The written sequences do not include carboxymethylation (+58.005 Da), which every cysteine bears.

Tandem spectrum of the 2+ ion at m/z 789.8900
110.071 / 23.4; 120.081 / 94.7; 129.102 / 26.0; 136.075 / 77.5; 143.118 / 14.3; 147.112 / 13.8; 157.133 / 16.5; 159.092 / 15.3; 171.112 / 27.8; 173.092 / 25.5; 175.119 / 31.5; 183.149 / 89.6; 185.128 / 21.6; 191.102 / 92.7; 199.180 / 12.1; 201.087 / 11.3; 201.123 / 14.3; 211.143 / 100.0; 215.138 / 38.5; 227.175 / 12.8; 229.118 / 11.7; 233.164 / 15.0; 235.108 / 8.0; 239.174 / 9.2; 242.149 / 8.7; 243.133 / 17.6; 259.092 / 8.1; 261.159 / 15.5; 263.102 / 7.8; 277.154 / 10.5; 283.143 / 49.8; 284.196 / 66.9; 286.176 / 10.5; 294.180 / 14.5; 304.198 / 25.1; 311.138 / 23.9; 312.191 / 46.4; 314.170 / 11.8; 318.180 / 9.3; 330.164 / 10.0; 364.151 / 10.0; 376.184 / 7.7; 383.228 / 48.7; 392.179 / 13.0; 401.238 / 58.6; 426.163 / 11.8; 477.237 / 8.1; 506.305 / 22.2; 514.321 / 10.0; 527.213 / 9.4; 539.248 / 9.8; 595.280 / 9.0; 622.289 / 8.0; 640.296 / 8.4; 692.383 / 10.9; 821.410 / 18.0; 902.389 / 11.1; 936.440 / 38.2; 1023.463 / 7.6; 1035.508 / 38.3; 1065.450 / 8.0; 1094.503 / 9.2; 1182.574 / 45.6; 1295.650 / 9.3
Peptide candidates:
1. YFTDLFDYLPLTA 99%
PTMs: none
Chemical formula: C78H107N13O22
Mass error: +0.1 ppm
Bonds covered: 7 of 12
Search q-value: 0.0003
Residues whose order the peaks leave open: Y1-F2, T3-D4, F6-D7, P10-L11, T12-A13
Fragment ions:
immonium F: 120.081
immonium Y: 136.075
y2-H2O: 173.092
y2: 191.102
a2: 283.143
y3-H2O: 286.176
internal-PLT-H2O: 294.180
b2: 311.138
internal-PLT: 312.191
internal-TDL: 330.164
internal-FTD: 364.151
internal-DLF: 376.184
y4-H2O: 383.228
internal-DYL: 392.179
y4: 401.238
internal-FDY: 426.163
y5: 514.321
b4: 527.213
internal-LFDY: 539.248
b5-H2O: 622.289
b5: 640.296
b7: 902.389
b8: 1065.450

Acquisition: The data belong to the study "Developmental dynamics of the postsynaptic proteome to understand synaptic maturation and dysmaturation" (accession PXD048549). Organisms in this study: Callithrix jacchus and Mus musculus. The sample: health: normal; time: adult; extract: postsynaptic density fraction. The sample was digested using trypsin. Instrument and fragmentation method: Q Exactive HF-X, HCD.